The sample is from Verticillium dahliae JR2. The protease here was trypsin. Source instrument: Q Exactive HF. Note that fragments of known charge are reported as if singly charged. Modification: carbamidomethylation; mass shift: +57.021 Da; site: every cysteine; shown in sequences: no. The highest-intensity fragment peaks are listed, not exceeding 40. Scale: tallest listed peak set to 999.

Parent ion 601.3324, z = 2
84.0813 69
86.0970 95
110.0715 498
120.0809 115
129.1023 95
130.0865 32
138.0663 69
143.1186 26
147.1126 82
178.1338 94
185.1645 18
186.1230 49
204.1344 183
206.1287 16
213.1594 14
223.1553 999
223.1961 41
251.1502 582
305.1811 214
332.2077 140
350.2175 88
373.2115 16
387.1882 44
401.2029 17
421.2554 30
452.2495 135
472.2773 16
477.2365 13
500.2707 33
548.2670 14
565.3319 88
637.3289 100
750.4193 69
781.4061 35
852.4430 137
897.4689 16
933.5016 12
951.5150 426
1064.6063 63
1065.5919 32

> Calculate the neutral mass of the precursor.
Subtract 1.00728 from the m/z and multiply the result by 2: 1200.650 Da.

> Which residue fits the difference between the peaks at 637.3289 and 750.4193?
Gap 113.0904: leucine or isoleucine (L/I), residue mass 113.0841.

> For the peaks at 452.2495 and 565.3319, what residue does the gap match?
The peaks are 113.0824 apart, matching leucine or isoleucine (L/I) with residue mass 113.0841.

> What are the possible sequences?
HIVATDIFTGK
Certainty: 99%

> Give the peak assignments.
84.0813 (imm. K-17) | 86.0970 (imm. L/I) | 110.0715 (imm. H) | 120.0809 (imm. F) | 129.1023 (y1-18) | 130.0865 (y1-17) | 147.1126 (y1) | 185.1645 (internal-IV-28) | 186.1230 (y2-18) | 204.1344 (y2) | 213.1594 (internal-IV) | 223.1553 (a2) | 251.1502 (b2) | 305.1811 (y3) | 332.2077 (b3-18) | 350.2175 (b3) | 387.1882 (internal-VATD) | 401.2029 (internal-ATDI) | 421.2554 (b4) | 452.2495 (y4) | 477.2365 (internal-TDIF) | 565.3319 (y5) | 637.3289 (b6) | 750.4193 (b7) | 781.4061 (y7) | 852.4430 (y8) | 933.5016 (y9-18) | 951.5150 (y9) | 1064.6063 (y10)

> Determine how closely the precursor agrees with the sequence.
The mass error is 0.0 ppm, as the calculated m/z is 601.3324.